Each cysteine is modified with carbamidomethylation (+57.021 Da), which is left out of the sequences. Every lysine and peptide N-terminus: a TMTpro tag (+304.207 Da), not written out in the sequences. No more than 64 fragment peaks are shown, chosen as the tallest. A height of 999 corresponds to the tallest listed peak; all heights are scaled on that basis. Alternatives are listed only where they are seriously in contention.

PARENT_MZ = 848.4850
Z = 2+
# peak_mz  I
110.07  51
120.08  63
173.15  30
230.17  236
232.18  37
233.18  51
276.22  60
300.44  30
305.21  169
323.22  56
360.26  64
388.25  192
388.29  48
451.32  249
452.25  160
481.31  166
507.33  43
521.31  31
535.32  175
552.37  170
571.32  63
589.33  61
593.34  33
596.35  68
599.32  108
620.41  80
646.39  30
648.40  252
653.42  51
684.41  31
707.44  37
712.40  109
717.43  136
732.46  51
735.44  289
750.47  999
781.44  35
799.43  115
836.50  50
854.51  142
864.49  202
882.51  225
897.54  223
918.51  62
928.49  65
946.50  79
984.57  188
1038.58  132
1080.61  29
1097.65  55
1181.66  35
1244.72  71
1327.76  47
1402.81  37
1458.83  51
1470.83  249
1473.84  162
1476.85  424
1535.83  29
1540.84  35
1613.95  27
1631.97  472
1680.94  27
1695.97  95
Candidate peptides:
1) M[+15.9949]FLSFPTTK, probability 0.99
Modified residues: oxidation on M1 | Elemental formula: C67[13C]14H128N12[15N]4O20S | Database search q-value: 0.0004 | Measured neutral mass: 1694.955 Da | Stretches of unproven order: none
Assigned peaks:
- y4, 750.47
- b4-CH4SO, 735.44
- b3-CH4SO, 648.40
- y1, 451.32
- b5-CH4SO, 882.51
- y5, 897.54
- y6, 984.57
- b2-CH4SO, 535.32
- y2, 552.37
- whole tag, 305.21
- b1, 452.25
- b4, 799.43
- b3, 712.40
- b2, 599.32
- precursor, 1695.97
- b5, 946.50
- y8, 1244.72
- b5-H2O, 928.49
- a2, 571.32
- immonium F, 120.08
- a5, 918.51
- y7, 1097.65
- y4-H2O, 732.46
- y3, 653.42
- b8-CH4SO, 1181.66
- a3, 684.41
- b7-CH4SO, 1080.61

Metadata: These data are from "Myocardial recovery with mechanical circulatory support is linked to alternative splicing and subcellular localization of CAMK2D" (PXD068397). This sample is of Homo sapiens origin. The protease used was trypsin. The instrument in this experiment was Q Exactive HF-X. Processing: isotope clusters collapsed and converted to charge 1; other peaks left as measured.